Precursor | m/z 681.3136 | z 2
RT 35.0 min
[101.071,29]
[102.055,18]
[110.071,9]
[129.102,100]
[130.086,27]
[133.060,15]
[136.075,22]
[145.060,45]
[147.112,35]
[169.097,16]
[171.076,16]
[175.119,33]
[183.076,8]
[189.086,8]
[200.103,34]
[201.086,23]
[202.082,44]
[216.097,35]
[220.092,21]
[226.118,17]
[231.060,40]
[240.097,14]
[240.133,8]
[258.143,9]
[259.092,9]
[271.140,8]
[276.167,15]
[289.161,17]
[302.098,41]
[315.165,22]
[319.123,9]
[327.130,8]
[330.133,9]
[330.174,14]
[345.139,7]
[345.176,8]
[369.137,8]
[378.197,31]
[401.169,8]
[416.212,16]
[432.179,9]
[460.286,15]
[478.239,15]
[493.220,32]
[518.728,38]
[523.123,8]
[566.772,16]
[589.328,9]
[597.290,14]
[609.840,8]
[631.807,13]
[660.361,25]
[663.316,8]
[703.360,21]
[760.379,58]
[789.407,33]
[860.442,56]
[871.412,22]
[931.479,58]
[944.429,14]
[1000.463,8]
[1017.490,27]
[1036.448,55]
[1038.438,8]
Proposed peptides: {"SGAEEQGPIDGSSK": "confident, 99%"}
Elemental formula: C54H88N16O25; Monoisotopic mass: 1360.6107 Da; Precursor mass error: +1.5 ppm; Matched intensity: 35%; Bonds covered: 8 of 13; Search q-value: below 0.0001; Protein: Trans-golgi network protein 2 (TGOLN2, A0A1D5QHS8); Precursor neutral mass: 1360.613 Da
Assignments: 147.112 y1; 378.197 y4; 493.220 y5; 703.360 y7; 760.379 y8; 1017.490 y10; 145.060 b2; 216.097 b3; 345.139 b4; 129.102 y1-H2O; 130.086 y1-NH3; 871.412 y9-NH3; 1000.463 y10-NH3; 327.130 b4-H2O; 101.071 Imm-Q; 102.055 Imm-E
Another precursor seems to contribute: DDAQAAEAEANKK/2 at m/z 680.82, with 231.060 b2; 302.098 b3; 460.286 y4; 589.328 y5; 660.361 y6; 789.407 y7; 860.442 y8; 931.479 y9

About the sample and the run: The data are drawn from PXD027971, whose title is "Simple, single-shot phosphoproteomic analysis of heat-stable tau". Species listed for the study: Macaca mulatta and Rattus norvegicus. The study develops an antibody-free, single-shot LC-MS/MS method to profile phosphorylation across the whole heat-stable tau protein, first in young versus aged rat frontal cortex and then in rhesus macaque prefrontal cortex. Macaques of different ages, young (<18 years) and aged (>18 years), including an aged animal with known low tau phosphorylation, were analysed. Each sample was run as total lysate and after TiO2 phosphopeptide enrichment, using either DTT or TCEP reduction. Sample conditions: material: dorsolateral prefrontal cortex; time: 25.3 years of age; age group: aged; extract: heat-stable fraction, total lysate (unenriched). Protease: trypsin. Spectra were acquired on Q Exactive.